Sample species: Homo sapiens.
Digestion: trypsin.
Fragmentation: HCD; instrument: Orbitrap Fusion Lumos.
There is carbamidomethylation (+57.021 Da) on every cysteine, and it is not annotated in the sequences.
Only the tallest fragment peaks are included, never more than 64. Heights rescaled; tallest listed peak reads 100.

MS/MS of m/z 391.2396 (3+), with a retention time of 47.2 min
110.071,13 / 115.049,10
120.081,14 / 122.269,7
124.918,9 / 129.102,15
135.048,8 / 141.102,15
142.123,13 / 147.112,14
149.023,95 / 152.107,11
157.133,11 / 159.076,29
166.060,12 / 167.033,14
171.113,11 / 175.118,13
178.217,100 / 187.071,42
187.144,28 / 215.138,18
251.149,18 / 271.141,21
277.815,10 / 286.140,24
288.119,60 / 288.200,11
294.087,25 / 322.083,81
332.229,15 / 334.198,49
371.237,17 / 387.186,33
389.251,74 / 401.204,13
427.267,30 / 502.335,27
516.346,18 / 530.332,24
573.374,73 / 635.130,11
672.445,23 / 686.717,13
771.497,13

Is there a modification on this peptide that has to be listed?
Yes. On the peptide: a diglycine remnant of ubiquitin on K9.

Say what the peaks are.
y1-H2O at 129.102, y1 at 147.112, a2 at 187.144, b2 at 215.138, int(GEV) at 286.140, int(TGE) at 288.119, int(TGEV) at 387.186, y2 at 389.251, b4 at 401.204, int(ALK[+114.0429]) at 427.267, y3 at 502.335, y4 at 573.374, y5 at 672.445, y6 at 771.497

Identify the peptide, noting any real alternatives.
LTGEVVALK[+114.0429]K
P(correct): 99%

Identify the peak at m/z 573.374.
Assignment for m/z 573.374: y4, i.e. the last 4 residues (ALKK), charge 1+.